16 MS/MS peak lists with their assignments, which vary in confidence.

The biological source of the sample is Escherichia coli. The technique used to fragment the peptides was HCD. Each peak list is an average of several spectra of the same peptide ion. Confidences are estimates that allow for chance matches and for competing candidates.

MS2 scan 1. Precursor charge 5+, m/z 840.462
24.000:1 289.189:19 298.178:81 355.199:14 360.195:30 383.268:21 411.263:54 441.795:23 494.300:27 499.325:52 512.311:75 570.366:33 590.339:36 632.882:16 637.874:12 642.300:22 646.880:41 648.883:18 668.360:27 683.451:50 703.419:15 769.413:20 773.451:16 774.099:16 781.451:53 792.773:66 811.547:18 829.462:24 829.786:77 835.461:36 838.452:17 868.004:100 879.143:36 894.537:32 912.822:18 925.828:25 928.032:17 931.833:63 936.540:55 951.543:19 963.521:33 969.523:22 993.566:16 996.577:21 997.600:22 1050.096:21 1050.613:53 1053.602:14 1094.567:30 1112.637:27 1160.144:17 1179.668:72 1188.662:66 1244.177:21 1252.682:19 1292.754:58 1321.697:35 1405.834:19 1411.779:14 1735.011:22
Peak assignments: y3 +AAK (289.189); y5 +PI (499.325); y6 +A (570.366); y7 +L (683.451); y8 +K (811.547); y9 2+ +A (441.795); y10 +D (997.600); y11 +D (1112.637); y13 2+ +AL (648.883); y14 +D (1411.779); y17 +PLI (1735.011); y17 2+ (868.004); y18 2+ +H (936.540); y20 2+ +NI (1050.096); y22 2+ +GY (1160.144); y23 2+ +G (1188.662); y23 3+ (792.773); y24 2+ +Q (1252.682); y24 3+ (835.461); y25 3+ +M (879.143); y26 3+ +T (912.822); y27 3+ +G (931.833); y28 3+ +L (969.523); b3 +SPL (298.178); b4 +L (411.263); b5 +T (512.311); b10 (1050.613); b11 +E (1179.668); b11 2+ (590.339); b12 +L (1292.754); b12 2+ (646.880); b13 +L (1405.834); b13 2+ (703.419); y18-NH3 2+ (928.032); y24-NH3 2+ (1244.177); b5-H2O (494.300); b12-H2O 2+ (637.874); b15-H2O 2+ (773.451); a4 (383.268); internal-PEK (355.199); internal-PEKAIE (668.360)
Candidate: SPLLTPEKAIELLGTMQGGYNIHPLIDALDDAKLAPIAAK (99%)
Chemical formula: C190H313N47O57S; Backbone bonds with an ion: 25 of 39; Protein match: Aconitate hydratase B (acnB, P36683); Protein positions: 78-117

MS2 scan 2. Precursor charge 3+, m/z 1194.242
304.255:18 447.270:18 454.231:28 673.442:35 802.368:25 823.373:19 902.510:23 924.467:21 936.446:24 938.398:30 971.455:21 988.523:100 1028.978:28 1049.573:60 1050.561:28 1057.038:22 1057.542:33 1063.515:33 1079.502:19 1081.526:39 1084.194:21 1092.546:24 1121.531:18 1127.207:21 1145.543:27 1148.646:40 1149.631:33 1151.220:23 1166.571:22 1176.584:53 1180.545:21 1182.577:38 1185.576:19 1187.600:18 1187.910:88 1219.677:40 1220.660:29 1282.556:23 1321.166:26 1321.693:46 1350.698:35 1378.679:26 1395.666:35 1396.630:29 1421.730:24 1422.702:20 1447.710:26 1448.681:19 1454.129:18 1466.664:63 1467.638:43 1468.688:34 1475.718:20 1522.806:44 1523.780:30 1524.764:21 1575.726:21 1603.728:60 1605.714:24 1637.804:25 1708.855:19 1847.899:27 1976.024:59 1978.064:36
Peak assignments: y4 (447.270); y6 +IL (673.442); y8 +ND (902.510); y9 +F (1049.573); y10 +V (1148.646); y11 +A (1219.677); y12 +M (1350.698); y13 +A (1421.730); y14 +T (1522.806); y15 +D (1637.804); y16 +A (1708.855); y19 +PGL (1976.024); y19 2+ (988.523); y20 2+ +H (1057.038); y21 2+ +A (1092.546); y25 2+ (1321.166); y26 2+ +D (1378.679); y28 2+ +GH (1475.718); b14 (1468.688); b15 +H (1605.714); y29-NH3 2+ (1524.764); internal-PGLAD (454.231); y9 13C (1050.561); y20 2+ 13C (1057.542); y10 13C (1149.631)
Candidate: SLEAN[Deamidated]N[Deamidated]GHDGTWIAHPGLADTAMAVFNDILGSRK (99%)
Chemical formula: C155H238N44O52S; Backbone bonds with an ion: 17 of 33; Protein match: Malate synthase A (aceB, P08997); Protein positions: 354-387

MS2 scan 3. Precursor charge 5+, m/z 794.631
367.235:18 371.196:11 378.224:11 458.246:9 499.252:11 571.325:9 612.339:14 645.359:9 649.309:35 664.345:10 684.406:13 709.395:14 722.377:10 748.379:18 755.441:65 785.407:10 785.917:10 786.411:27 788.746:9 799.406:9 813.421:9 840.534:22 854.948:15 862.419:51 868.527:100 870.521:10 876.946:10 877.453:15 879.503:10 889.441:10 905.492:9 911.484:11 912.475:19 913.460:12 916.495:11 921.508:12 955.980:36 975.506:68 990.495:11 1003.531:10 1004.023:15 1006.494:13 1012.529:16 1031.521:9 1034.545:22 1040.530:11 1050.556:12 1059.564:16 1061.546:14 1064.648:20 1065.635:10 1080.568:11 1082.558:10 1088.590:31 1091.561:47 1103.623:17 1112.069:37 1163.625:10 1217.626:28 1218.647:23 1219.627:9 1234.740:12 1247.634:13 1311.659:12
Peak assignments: y7 (709.395); y9 +GI (879.503); y16 2+ (854.948); y17 2+ +I (911.484); y18 2+ +Q (975.506); y19 2+ +G (1004.023); y20 2+ +D (1061.546); y21 2+ +T (1112.069); y24 2+ +GN[Deamidated]V (1247.634); y26 2+ +GA (1311.659); y27 3+ +I (912.475); y31 3+ (1034.545); b5 (571.325); b6 +L (684.406); b7 +A (755.441); b7 2+ (378.224); b8 +I (868.527); b10 +PV (1064.648); b12 +IG (1234.740); y11-NH3 (1080.568); a8 (840.534); internal-PVIG (367.235); b10 13C (1065.635)
Candidate: RITEALAIPVIGIGAGN[Deamidated]VTDGQILVM[Oxidation]HDAFGITGGHIPK (90%)
Chemical formula: C177H290N48O53S; Backbone bonds with an ion: 16 of 38; Protein match: 3-methyl-2-oxobutanoate hydroxymethyltransferase (panB, P31057); Protein positions: 190-228

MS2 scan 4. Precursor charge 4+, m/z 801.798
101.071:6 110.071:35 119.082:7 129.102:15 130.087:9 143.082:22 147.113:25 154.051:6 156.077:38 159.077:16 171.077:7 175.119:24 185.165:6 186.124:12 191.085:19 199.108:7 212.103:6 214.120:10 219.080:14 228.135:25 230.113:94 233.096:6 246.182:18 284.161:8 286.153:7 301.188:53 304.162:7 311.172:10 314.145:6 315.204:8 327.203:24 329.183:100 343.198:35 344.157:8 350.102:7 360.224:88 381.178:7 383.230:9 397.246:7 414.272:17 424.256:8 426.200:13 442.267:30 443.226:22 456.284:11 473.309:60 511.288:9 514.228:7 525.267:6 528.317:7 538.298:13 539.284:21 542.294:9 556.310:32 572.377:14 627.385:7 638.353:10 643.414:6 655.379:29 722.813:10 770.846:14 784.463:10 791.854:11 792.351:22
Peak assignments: y1 +H (156.077); y3 +SA (314.145); y5 +AE (514.228); b2 +SM (219.080); a2 (191.085); immonium Q (101.071); immonium H (110.071)
Candidate: SMDM[Oxidation]TQPEGEHSAHEGMEGM[Oxidation]DM[Oxidation]SHAESAH (10%) or SMDMTQPEGEHSAHEGM[Oxidation]EGM[Oxidation]DM[Oxidation]SHAESAH (10%) or SMDM[Oxidation]TQPEGEHSAHEGM[Oxidation]EGMDM[Oxidation]SHAESAH (10%) or SM[Oxidation]DMTQPEGEHSAHEGMEGM[Oxidation]DM[Oxidation]SHAESAH (5%)
Localization is not certain.

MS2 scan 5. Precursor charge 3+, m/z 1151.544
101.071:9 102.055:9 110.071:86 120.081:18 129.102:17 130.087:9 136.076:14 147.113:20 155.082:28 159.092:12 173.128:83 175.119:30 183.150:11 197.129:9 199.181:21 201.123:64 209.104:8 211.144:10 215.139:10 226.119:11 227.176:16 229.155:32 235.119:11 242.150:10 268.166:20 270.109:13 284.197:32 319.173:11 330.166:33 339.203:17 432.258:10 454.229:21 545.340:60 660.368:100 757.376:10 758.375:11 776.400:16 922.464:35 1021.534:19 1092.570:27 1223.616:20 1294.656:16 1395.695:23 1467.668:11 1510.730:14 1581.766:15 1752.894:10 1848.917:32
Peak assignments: y1 +R (175.119); y3 +GS (319.173); y4 +L (432.258); y5 +I (545.340); y6 +D (660.368); y8 +FN[Deamidated] (922.464); y9 +V (1021.534); y10 +A (1092.570); y11 +M (1223.616); y12 +A (1294.656); y13 +T (1395.695); y14 +D (1510.730); y15 +A (1581.766); y18 +PGL (1848.917); b2 +SL (201.123); b3 +E (330.166); y7-NH3 (758.375); a2 (173.128); internal-PG (155.082); internal-IL-CO (199.181); internal-AH (209.104); internal-IL (227.176); internal-HP (235.119); internal-GLA (242.150); internal-PGL (268.166); internal-ILG (284.197); internal-PGLA (339.203); internal-PGLAD (454.229); immonium E (102.055); immonium H (110.071); immonium F (120.081); immonium W (159.092)
Candidate: SLEANN[Deamidated]GHDGTWIAHPGLADTAMAVFN[Deamidated]DILGSR (85%) or SLEAN[Deamidated]NGHDGTWIAHPGLADTAMAVFN[Deamidated]DILGSR (15%)
Localization is not certain.
Chemical formula: C149H226N42O51S; Backbone bonds with an ion: 16 of 32; Protein match: Malate synthase A (aceB, P08997); Protein positions: 354-386

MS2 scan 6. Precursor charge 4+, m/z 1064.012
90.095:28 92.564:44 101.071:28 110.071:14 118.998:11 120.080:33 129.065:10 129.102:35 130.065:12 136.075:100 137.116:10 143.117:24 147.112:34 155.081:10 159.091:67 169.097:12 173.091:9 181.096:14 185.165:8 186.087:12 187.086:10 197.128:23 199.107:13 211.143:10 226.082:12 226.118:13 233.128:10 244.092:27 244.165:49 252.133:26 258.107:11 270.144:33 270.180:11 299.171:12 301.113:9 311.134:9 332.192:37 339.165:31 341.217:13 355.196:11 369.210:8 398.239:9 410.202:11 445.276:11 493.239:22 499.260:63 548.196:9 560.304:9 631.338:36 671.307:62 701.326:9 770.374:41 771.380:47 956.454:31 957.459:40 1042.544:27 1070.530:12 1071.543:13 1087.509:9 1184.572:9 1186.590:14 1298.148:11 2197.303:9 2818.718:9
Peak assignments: y1 +K (147.112); y2 +P (244.165); y6 (701.326); b5 (499.260); b7 +GD (671.307); b8 +V (770.374); b9 +W (956.454); b11 +LN[Deamidated] (1184.572); y1-H2O (129.102); y3-NH3 (355.196); internal-PTA-H2O (252.133); internal-PTA (270.144); internal-PTAV (369.210); immonium Q (101.071); immonium F (120.080); immonium Y (136.075); immonium W (159.091)
Candidate: RLGGN[Deamidated]GDVWLN[Deamidated]AN[Deamidated]EYPTAVEFQLTQQTLNRYPECQPK (40%) or RLGGN[Deamidated]GDVWLN[Deamidated]ANEYPTAVEFQLTQQTLN[Deamidated]RYPECQPK (15%)
Localization is not certain.

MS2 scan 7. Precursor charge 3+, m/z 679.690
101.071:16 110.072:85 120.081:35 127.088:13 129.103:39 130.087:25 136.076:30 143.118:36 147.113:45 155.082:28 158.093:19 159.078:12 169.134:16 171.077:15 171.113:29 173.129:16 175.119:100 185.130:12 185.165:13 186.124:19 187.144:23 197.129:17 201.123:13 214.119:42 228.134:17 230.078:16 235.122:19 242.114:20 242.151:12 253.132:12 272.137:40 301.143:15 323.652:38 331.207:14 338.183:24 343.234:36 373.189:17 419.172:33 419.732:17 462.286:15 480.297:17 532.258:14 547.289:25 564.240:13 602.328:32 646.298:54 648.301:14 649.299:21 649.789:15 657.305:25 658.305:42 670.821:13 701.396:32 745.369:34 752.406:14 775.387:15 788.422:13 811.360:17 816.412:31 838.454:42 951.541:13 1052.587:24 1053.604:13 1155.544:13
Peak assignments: y1 +K (147.113); y3 +PV (343.234); y4 +H (480.297); b2 +RN[Deamidated] (272.137); b3 +M[Oxidation] (419.172); b4 +I (532.258); b5 +N (646.298); b5 2+ (323.652); b6 +V (745.369); b6 2+ (373.189); b7 +A (816.412); y1-H2O (129.103); y1-NH3 (130.087); y4-H2O (462.286); y11-H2O 2+ (602.328); b7-CH4SO (752.406); a7 (788.422); immonium Q (101.071); immonium H (110.072)
Candidate: RN[Deamidated]M[Oxidation]INVALNN[Deamidated]GTLQHPVK (80%) or RN[Deamidated]M[Oxidation]INVALN[Deamidated]NGTLQHPVK (20%)
Localization is not certain.
Protein match: Small ribosomal subunit protein uS5 (rpsE, P0A7W1); Protein positions: 69-86

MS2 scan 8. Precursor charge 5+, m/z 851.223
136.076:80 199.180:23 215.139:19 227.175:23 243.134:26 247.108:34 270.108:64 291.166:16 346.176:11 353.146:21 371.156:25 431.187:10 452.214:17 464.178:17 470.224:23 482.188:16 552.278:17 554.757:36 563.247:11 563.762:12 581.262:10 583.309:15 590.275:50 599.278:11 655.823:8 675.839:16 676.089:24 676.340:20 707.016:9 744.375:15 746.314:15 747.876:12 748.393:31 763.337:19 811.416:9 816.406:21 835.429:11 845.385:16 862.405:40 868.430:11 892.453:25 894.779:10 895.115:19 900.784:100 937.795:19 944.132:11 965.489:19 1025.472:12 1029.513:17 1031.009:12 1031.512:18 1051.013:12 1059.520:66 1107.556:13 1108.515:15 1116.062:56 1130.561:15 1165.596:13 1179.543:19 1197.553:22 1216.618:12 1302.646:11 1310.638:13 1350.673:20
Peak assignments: y3 +SGK (291.166); y5 +NF (552.278); y7 +PV (748.393); y8 +S (835.429); y9 +G (892.453); y10 +H (1029.513); y11 +T (1130.561); y15 2+ (747.876); y16 2+ +H (816.406); y19 2+ +NLA (965.489); y20 2+ +M (1031.009); y21 2+ +G (1059.520); y22 2+ +L (1116.062); y22 3+ (744.375); y23 2+ +V (1165.596); y26 3+ +GDT (868.430); y27 2+ +P (1350.673); y27 3+ (900.784); b5 (431.187); b8 +NFA (763.337); b9 +V (862.405); b10 +Y (1025.472); b12 +TA (1197.553); b13 +L (1310.638); y21-NH3 2+ (1051.013); y22-NH3 2+ (1107.556); b8-NH3 (746.314); b9-NH3 (845.385); b11-H2O (1108.515); b12-H2O (1179.543); internal-LL-CO (199.180); internal-LT (215.139); internal-LL (227.175); internal-LE (243.134); internal-PGD (270.108); internal-PGDT (371.156); internal-PGDTV (470.224); internal-PGDTVL (583.309); immonium Y (136.076); y20 2+ 13C (1031.512)
Candidate: SGSQANFAVYTALLEPGDTVLGMNLAHGGHLTHGSPVNFSGK (99%)
Chemical formula: C187H287N53O59S; Backbone bonds with an ion: 22 of 41; Protein match: Serine hydroxymethyltransferase (glyA, P0A825); Protein positions: 97-138

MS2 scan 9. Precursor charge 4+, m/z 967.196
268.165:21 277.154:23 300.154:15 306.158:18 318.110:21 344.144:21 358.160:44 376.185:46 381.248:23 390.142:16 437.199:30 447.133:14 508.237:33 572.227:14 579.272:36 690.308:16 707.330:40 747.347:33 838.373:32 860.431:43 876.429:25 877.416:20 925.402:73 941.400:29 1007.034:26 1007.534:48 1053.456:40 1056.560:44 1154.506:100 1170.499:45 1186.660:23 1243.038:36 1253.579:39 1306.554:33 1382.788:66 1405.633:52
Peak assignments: y2 +MR (306.158); y3 +M (437.199); y4 +A (508.237); y5 +A (579.272); y6 +Q (707.330); y7 +M (838.373); y8 +S (925.402); y9 +Q (1053.456); y10 +T (1154.506); y11 +V (1253.579); b8 (877.416); y6-NH3 (690.308); internal-EDV (344.144); internal-FID (376.185); internal-DSED (447.133)
Candidate: SGM[Oxidation]N[Deamidated]PFLLDSEDVFIDLLTDSGTGAVTQSMQAAMMR (90%)
Chemical formula: C163H261N41O59S4; Backbone bonds with an ion: 11 of 35; Protein match: Tryptophanase (tnaA, P0A853); Protein positions: 34-69

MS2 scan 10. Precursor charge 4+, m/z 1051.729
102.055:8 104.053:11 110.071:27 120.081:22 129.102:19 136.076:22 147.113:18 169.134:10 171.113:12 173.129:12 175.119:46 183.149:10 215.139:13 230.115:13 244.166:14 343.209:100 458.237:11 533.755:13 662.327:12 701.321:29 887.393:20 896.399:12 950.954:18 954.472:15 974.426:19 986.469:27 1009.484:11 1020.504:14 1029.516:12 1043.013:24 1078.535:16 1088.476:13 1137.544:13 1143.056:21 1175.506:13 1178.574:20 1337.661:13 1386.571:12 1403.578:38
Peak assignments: y1 +R (175.119); y3 +PA (343.209); y4 +D (458.237); y7 +GGE (701.321); y9 +GE (887.393); y10 +S (974.426); y11 +N (1088.476); y12 +S (1175.506); y15 +GGN (1403.578); b6 (662.327); b8 +M[Oxidation]S (896.399); b9 +I (1009.484); b10 2+ +G (533.755); b11 +A (1137.544); b13 +LS (1337.661); b18 2+ (950.954); b19 2+ +A (986.469); b20 2+ +L (1043.013); b21 2+ +A (1078.535); b22 2+ +E (1143.056); b23 2+ +A (1178.574); y15-NH3 (1386.571); internal-IG (171.113); immonium E (102.055); immonium M (104.053); immonium H (110.071); immonium F (120.081)
Candidate: RFDTAAM[Oxidation]SIGALSPEAHEALAEAMNSIGGNSNSGEGGEDPAR (99%)
Chemical formula: C171H271N53O67S2; Backbone bonds with an ion: 21 of 41; Protein match: Glutamate synthase [NADPH] large chain (gltB, P09831); Protein positions: 857-898

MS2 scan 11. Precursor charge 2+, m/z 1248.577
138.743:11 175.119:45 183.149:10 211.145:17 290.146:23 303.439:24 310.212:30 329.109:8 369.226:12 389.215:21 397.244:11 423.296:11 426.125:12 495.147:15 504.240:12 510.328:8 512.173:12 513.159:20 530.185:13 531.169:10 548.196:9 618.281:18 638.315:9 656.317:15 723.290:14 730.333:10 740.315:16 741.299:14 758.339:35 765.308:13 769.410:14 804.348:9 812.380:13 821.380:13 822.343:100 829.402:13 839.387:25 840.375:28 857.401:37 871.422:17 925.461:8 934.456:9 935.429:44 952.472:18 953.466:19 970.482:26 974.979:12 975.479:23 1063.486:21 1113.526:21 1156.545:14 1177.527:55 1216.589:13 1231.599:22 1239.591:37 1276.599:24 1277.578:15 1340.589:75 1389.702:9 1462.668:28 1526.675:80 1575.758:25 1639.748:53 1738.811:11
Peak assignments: y1 +R (175.119); y2 +D (290.146); y3 +V (389.215); y4 +D (504.240); y5 +N (618.281); y6 +M[Oxidation] (765.308); y7 +G (822.343); y8 +L (935.429); y9 +Q (1063.486); y10 +N (1177.527); y11 +Y (1340.589); y12 +W (1526.675); y13 +L (1639.748); y14 +V (1738.811); y16 2+ +PL (974.979); b6 (548.196); b8 +PL (758.339); b9 +V (857.401); b10 +L (970.482); b11 +W (1156.545); y8-CH4SO (871.422); y10-CH4SO (1113.526); y11-CH4SO (1276.599); y12-CH4SO (1462.668); y13-CH4SO (1575.758); b6-H2O (530.185); b6-NH3 (531.169); b8-H2O (740.315); b8-NH3 (741.299); b9-H2O (839.387); b9-NH3 (840.375); b10-H2O (952.472); b10-NH3 (953.466); a8 (730.333); a9 (829.402); p-CH4SO 2+ (1216.589); p-H2O 2+ (1239.591); internal-PL-CO (183.149); internal-PL (211.145); internal-PLV (310.212); internal-SPLV (397.244); internal-PLVL (423.296); y16 2+ 13C (975.479)
Candidate: SNN[Deamidated]GSSPLVLWYNQLGM[Oxidation]NDVDR (80%) or SN[Deamidated]NGSSPLVLWYNQLGM[Oxidation]NDVDR (20%)
Localization is not certain.
Protein match: Phosphoenolpyruvate synthase (ppsA, P23538); Protein positions: 2-23

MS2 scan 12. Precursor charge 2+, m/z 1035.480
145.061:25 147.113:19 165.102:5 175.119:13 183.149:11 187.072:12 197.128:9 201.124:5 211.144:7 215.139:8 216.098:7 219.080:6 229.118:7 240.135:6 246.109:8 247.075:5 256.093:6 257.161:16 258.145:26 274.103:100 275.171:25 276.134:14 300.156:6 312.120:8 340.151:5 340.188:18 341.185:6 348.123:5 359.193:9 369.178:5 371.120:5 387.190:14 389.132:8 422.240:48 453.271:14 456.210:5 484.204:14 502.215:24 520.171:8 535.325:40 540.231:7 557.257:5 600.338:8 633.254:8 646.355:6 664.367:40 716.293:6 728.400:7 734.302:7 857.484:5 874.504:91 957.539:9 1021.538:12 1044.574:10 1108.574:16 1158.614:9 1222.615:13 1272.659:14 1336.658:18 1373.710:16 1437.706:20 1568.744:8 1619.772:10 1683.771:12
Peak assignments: y1 +K (147.113); y2 +Q (275.171); y3 +F (422.240); y4 +L (535.325); y5 +E (664.367); y7 +PI (874.504); y8 +M[Oxidation] (1021.538); y9 +S (1108.574); y10 +N (1222.615); y11 +N (1336.658); y12 +T (1437.706); y13 +M (1568.744); y14 +D (1683.771); b2 +SG (145.061); b3 +E (274.103); b4 +I (387.190); b5 +D (502.215); b6 +M (633.254); b7 +T (734.302); y2-H2O (257.161); y2-NH3 (258.145); y5-H2O (646.355); y7-NH3 (857.484); y8-CH4SO (957.539); y9-CH4SO (1044.574); y10-CH4SO (1158.614); y11-CH4SO (1272.659); y12-CH4SO (1373.710); y14-CH4SO (1619.772); b3-H2O (256.093); b4-H2O (369.178); b5-H2O (484.204); b7-H2O (716.293); a3 (246.109); a4 (359.193); internal-PI-CO (183.149); internal-GE (187.072); internal-ID-CO (201.124); internal-PI (211.144); internal-TN (216.098); internal-DM-CO (219.080); internal-ID (229.118); internal-DM (247.075); internal-FQ (276.134); internal-GEI (300.156); internal-PIE (340.188); internal-DMT (348.123); internal-PIEL (453.271); internal-PIELF (600.338); internal-PIELFQ (728.400)
Candidate: SGEIDMTNNSM[Oxidation]PIELFQK (99%)
Chemical formula: C87H140N22O32S2; Backbone bonds with an ion: 15 of 17; Protein match: Periplasmic oligopeptide-binding protein OppA (oppA, P23843); Protein positions: 264-281

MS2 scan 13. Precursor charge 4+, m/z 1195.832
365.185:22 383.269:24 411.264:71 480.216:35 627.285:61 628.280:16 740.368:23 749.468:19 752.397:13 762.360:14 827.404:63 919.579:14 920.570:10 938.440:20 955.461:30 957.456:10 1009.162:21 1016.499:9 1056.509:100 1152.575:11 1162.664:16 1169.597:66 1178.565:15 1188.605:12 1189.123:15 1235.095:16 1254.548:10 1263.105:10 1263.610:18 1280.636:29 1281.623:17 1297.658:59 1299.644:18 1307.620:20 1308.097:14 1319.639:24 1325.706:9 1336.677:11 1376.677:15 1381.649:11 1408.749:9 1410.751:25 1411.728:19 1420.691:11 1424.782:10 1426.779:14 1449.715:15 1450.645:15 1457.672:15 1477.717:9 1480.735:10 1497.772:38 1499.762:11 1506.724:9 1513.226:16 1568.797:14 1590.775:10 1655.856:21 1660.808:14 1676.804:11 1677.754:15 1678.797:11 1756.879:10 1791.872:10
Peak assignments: y3 +MSK (365.185); y4 +D (480.216); y5 +F (627.285); y6 +I (740.368); y7 +S (827.404); y8 +Q (955.461); y9 +T (1056.509); y10 +L (1169.597); y11 +Q (1297.658); y12 +L (1410.751); y13 +S (1497.772); y14 +A (1568.797); y15 +S (1655.856); y16 +T (1756.879); y31 2+ (1677.754); y32 3+ +T (1152.575); b4 (411.264); b7 +PQL (749.468); b9 +GL (919.579); b12 +GAD (1162.664); b13 +Y (1325.706); b14 +T (1426.779); b16 +YS (1676.804); b17 +N[Deamidated] (1791.872); b24 2+ (1263.105); b25 2+ +I (1319.639); b26 2+ +N (1376.677); y8-NH3 (938.440); y11-NH3 (1280.636); y13-NH3 (1480.735); y27-H2O 2+ (1457.672); b14-H2O (1408.749); b24-NH3 2+ (1254.548); b27-NH3 2+ (1411.728); a4 (383.269); y5 13C (628.280); b9 13C (920.570); b24 2+ 13C (1263.610); y11-NH3 13C (1281.623)
Candidate: SPLLPQLGLGADYTYSN[Deamidated]GYRDANGINSNATSASLQLTQSIFDMSK (60%) or SPLLPQLGLGADYTYSNGYRDAN[Deamidated]GINSNATSASLQLTQSIFDMSK (40%)
Localization is not certain.
Protein match: Outer membrane protein TolC (tolC, P02930); Protein positions: 58-102

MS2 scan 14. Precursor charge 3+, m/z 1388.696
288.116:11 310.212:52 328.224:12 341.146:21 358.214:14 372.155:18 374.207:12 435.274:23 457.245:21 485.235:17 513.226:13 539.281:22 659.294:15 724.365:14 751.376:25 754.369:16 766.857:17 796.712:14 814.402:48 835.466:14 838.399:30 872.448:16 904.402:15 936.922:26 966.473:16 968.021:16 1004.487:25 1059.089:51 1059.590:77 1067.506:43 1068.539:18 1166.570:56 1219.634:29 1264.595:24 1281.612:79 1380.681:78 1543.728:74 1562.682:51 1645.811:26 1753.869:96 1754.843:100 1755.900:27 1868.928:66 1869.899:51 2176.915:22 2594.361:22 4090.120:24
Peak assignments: y3 +FLR (435.274); y6 +SND (751.376); y7 +S (838.399); y8 +Q (966.473); y9 +T (1067.506); y10 +V (1166.570); y11 +D (1281.612); y12 +V (1380.681); y13 +Y (1543.728); y15 +PI (1753.869); y16 +D (1868.928); y21 2+ (1219.634); b7 (659.294); y11-NH3 (1264.595); b5-H2O (513.226); b8-H2O (754.369); internal-TEG (288.116); internal-N[Deamidated]GQA (372.155); internal-PIY (374.207); internal-TVQQ (457.245); internal-QQLD (485.235); y15 13C (1754.843)
Candidate: SNVTEGALVQN[Deamidated]GQATALATVQQLDPIYVDVTQSSNDFLR (90%)
Chemical formula: C179H287N49O65; Backbone bonds with an ion: 13 of 38; Protein match: Multidrug efflux pump subunit AcrA (acrA, P0AE06); Protein positions: 187-225

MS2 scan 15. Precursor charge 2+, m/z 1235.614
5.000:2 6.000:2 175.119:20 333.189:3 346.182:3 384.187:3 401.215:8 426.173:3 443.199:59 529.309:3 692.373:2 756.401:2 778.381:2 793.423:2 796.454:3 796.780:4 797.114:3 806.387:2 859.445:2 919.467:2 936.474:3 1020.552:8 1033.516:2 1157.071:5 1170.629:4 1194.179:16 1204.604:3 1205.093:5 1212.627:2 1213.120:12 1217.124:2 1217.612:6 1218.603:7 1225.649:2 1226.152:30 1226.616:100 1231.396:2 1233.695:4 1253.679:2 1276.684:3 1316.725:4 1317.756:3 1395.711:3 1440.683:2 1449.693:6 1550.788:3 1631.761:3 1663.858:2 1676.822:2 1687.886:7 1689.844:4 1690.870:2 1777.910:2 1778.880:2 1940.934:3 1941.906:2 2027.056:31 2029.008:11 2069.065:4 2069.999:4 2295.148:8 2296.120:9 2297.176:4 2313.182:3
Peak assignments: y1 +R (175.119); y3 +PE (401.215); y4 +K (529.309); y5 +Y (692.373); y6 +T (793.423); y15 (1777.910); b4 (443.199); b7 +YSI (806.387); b8 +L (919.467); b9 +N (1033.516); b13 (1449.693); b16 +N[Deamidated]LT (1778.880); b17 +Y (1941.906); b18 +K (2069.999); b20 +PE (2296.120); y3-NH3 (384.187); b4-NH3 (426.173); a7 (778.381); p-H2O 2+ (1226.616)
Candidate: RGNDYSILNTVSEN[Deamidated]LTYKPER (80%) or RGNDYSILN[Deamidated]TVSENLTYKPER (15%)
Localization is not certain.
Protein match: Argininosuccinate synthase (argG, P0A6E4); Protein positions: 366-386

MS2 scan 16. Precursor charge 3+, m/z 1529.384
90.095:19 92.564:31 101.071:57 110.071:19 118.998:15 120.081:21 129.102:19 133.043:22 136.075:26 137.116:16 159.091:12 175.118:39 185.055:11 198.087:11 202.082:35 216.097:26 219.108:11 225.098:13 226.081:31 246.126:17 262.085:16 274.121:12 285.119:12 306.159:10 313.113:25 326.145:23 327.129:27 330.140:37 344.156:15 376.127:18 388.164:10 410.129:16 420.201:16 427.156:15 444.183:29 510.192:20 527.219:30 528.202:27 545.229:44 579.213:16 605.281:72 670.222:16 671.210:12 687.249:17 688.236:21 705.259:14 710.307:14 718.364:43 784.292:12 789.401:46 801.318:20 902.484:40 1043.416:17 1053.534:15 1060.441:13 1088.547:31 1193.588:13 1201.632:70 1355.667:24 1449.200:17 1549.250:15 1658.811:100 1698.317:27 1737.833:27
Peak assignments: y1 +R (175.118); y2 +M (306.159); y3 +N (420.201); y5 +GQ (605.281); y6 +L (718.364); y7 +A (789.401); y8 +L (902.484); y10 +GE (1088.547); y11 +L (1201.632); y16 (1658.811); y26 2+ (1355.667); y33 2+ (1698.317); b2 +SN (202.082); b3 +Q (330.140); b4 +N (444.183); b5 +T (545.229); b6 +C[Carbamidomethyl] (705.259); b9 +INQ (1060.441); b2-NH3 (185.055); b3-NH3 (313.113); b4-NH3 (427.156); b5-H2O (527.219); b5-NH3 (528.202); b6-H2O (687.249); b6-NH3 (688.236); b7-NH3 (801.318); b9-NH3 (1043.416); internal-NT-H2O (198.087); internal-NT (216.097); internal-C[Carbamidomethyl]I-CO (246.126); internal-TC[Carbamidomethyl] (262.085); internal-C[Carbamidomethyl]I (274.121); internal-QNT-H2O (326.145); internal-QNT (344.156); internal-NTC[Carbamidomethyl] (376.127); internal-C[Carbamidomethyl]IN (388.164); immonium Q (101.071); immonium C(cam) (133.043)
Candidate: SNQNTC[Carbamidomethyl]INQMPCVSLGEPVERGDVLADGPSTDLGELALGQNMR (90%)
Chemical formula: C187H309N57O69S4; Backbone bonds with an ion: 18 of 42; Protein match: DNA-directed RNA polymerase subunit beta (rpoB, P0A8V2); Protein positions: 759-801